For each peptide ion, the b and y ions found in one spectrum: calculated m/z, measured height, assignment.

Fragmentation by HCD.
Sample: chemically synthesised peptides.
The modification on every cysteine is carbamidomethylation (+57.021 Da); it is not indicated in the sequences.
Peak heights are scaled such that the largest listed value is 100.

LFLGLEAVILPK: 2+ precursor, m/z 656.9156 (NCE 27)
147.113 9 y1
244.166 33 y2
261.160 100 b2
357.250 23 y3
374.244 14 b3
431.265 11 b4
441.787 8 y8(2+)
526.839 31 y10(2+)
544.349 6 b5
569.402 12 y5
640.439 21 y6
769.482 45 y7
843.497 12 b8
882.566 24 y8
939.587 96 y9
956.582 7 b9
1052.671 96 y10
1199.740 6 y11

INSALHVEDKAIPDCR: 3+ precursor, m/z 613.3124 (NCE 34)
175.119 16 y1
228.134 20 b2
274.118 18 y4(2+)
315.166 10 b3
335.150 100 y2
366.179 3 y6(2+)
386.203 6 b4
430.226 3 y7(2+)
450.177 4 y3
547.229 81 y4
589.812 6 b11(2+)
636.346 7 b6
660.313 18 y5
670.325 24 y11(2+)
726.867 6 y12(2+)
731.350 21 y6
762.385 9 y13(2+)
805.901 15 y14(2+)
859.445 14 y7
862.923 18 y15(2+)
974.472 7 y8
979.484 8 b9
1103.515 17 y9
1178.616 5 b11
1202.583 14 y10
1339.642 5 y11

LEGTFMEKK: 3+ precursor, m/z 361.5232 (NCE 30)
147.113 43 y1
243.134 21 b2
268.149 2 y4(2+)
275.208 80 y2
300.155 5 b3
341.683 28 y5(2+)
392.207 14 y6(2+)
401.203 3 b4
404.250 42 y3
420.718 19 y7(2+)
485.239 3 y8(2+)
535.291 100 y4
682.359 63 y5
783.407 8 y6
840.428 10 y7

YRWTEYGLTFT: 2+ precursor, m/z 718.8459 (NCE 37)
120.066 15 y1
267.134 37 y2
320.172 14 b2
450.206 1 b6(2+)
478.717 2 b7(2+)
506.251 4 b3
585.783 4 b9(2+)
607.299 7 b4
736.341 53 b5
899.405 24 b6
956.426 100 b7
1069.510 38 b8
1170.558 23 b9

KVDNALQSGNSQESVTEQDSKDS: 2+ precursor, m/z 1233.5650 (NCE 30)
343.198 32 b3
349.172 29 y3
436.204 75 y4
457.241 9 b4
528.278 22 b5
551.231 38 y5
641.362 41 b6
679.289 30 y6
769.420 43 b7
808.332 33 y7
856.452 18 b8
909.380 100 y8
1008.448 14 y9
1027.517 19 b10
1095.480 28 y10
1114.549 9 b11
1181.044 24 b22(2+)
1242.607 14 b12
1352.581 8 y12
1371.650 21 b13
1439.613 17 y13
1458.682 8 b14
1557.750 21 b15
1697.710 21 y16
1787.841 7 b17

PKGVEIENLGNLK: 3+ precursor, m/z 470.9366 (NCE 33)
147.113 17 y1
216.134 1 y4(2+)
226.155 18 b2
256.147 6 b5(2+)
260.197 18 y2
272.676 4 y5(2+)
283.176 6 b3
312.689 8 b6(2+)
374.240 12 y3
377.211 4 b7(2+)
382.245 10 b4
431.261 100 y4
434.232 6 b8(2+)
511.287 54 b5
544.345 39 y5
624.372 31 b6
657.375 2 y12(2+)
658.388 60 y6
753.414 13 b7
787.431 22 y7
867.457 14 b8
900.515 2 y8

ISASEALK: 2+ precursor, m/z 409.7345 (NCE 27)
147.113 3 y1
201.123 13 b2
260.197 5 y2
309.676 1 y6(2+)
331.234 4 y3
353.193 1 y7(2+)
460.277 2 y4
547.309 10 y5
559.272 3 b6
618.346 43 y6
705.378 100 y7

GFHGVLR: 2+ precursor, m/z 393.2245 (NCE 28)
175.119 5 y1
205.097 2 b2
288.203 3 y2
291.180 100 y5(2+)
342.156 10 b3
364.714 5 y6(2+)
387.271 4 y3
399.178 2 b4
444.293 53 y4
498.246 1 b5
581.352 19 y5
611.330 1 b6